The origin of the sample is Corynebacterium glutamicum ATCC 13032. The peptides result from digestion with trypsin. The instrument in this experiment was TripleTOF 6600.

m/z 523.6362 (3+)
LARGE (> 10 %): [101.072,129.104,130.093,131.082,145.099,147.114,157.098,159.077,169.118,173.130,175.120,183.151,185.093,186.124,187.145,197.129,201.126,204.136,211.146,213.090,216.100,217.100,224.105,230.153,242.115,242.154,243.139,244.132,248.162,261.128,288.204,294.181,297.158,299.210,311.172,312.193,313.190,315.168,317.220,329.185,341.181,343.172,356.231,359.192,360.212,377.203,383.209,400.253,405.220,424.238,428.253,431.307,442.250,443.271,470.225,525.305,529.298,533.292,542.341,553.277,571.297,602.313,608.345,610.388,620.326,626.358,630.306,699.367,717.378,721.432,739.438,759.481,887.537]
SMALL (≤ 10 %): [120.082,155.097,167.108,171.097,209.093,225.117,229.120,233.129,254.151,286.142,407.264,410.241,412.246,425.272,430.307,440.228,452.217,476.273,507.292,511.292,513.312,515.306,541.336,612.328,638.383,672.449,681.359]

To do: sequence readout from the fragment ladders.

With m/z 523.6362 and charge 3+, the precursor has a neutral mass of 1567.887 Da.

y series | from C-terminus | start H2O + H+ (19.018):
y1 147.114: +128.096 = K
y2 248.162: +101.048 = T
y3 377.203: +129.041 = E
y4 476.273: +99.070 = V
y5 533.292: +57.019 = G
y6 620.326: +87.034 = S
y7 717.378: +97.052 = P
Going from the last y ion to the whole peptide (MH+): 851.52 = a stretch of undetermined residues

With a proton (1.007) as the starting point, the b ladder from the N-terminus reads:
b ion 299.210: +298.203 = a stretch of undetermined residues
b ion 428.253: +129.043 = E
b ion 525.305: +97.052 = P
b ion 638.383: +113.078 = L/I
b ion 739.438: +101.055 = T

b 739.438 plus y 717.378 differs from the neutral mass plus two protons by 113.09 = L/I

So far the sequence reads (298.203 Da)EPLTLPSGVETK, with masses in place of the unread parts. Any L could be I.

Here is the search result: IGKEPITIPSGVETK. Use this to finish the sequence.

IGK weighs 298.200, for the gap of 298.203.
The whole peptide comes to 1567.882 Da, against 1567.887 measured.

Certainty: 0.99
Peak annotations:
  717.378 y7
  129.104 y1-H2O
  620.326 y6
  359.192 y7 2+
  248.162 y2
  428.253 b4
  294.181 PIT-H2O internal
  533.292 y5
  147.114 y1
  341.181 PSGV internal
  242.115 PSG internal
  721.432 b7-H2O
  312.193 PIT internal
  470.225 PSGVE internal
  377.203 y3
  739.438 b7
  244.132 SGV internal
  525.305 b5
  224.105 PSG-H2O internal
  230.153 y2-H2O
  297.158 GKE-H2O internal
  315.168 GKE internal
  602.313 y6-H2O
  424.238 y12 3+
  699.367 y7-H2O
  299.210 b3
  286.142 GVE internal
  476.273 y4
  410.241 b4-H2O
  254.151 b5-H2O 2+
  638.383 b6
  507.292 b5-H2O